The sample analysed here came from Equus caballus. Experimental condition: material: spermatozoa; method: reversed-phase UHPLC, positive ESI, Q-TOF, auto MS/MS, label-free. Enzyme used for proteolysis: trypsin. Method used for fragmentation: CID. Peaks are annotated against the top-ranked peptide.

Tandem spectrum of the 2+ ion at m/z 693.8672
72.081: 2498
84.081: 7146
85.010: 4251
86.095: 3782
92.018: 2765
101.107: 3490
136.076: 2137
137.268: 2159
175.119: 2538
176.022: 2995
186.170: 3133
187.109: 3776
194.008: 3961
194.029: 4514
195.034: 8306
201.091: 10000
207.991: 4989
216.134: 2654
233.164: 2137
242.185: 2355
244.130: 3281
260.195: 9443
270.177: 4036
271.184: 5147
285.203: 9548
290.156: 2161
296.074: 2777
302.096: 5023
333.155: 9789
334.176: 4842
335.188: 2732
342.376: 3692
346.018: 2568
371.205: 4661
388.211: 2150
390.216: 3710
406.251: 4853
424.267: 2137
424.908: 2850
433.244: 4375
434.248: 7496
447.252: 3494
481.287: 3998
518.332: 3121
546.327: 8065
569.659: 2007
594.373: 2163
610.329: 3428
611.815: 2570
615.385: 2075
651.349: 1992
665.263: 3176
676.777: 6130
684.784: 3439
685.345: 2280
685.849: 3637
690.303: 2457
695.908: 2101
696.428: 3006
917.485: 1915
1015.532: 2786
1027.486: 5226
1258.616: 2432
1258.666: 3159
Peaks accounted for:
72.08: imm V
84.08: imm K-17
86.10: imm L/I
101.11: a1
187.11: y2-17
216.13: a2
244.13: b2
371.21: y4-18
611.82: b12-18^2+
615.39: y6
685.35: prec-17^2+
685.85: prec-17^2+ iso1
1015.53: y10
1258.62: y12
Assignment: KDQVDADLINAGK
Estimated confidence: 90%
Close rivals: n/a
Elemental formula: C58H99N17O22; Share of listed intensity explained: 19%; Cleavages seen: 4 of 12; From protein: 3-oxoacid CoA-transferase (OXCT2, A0A9L0S1J1); Protein's organism: Equus caballus; Neutral mass: 1385.720 Da; Order not fixed by the main ion series: V4-D7, L8-K13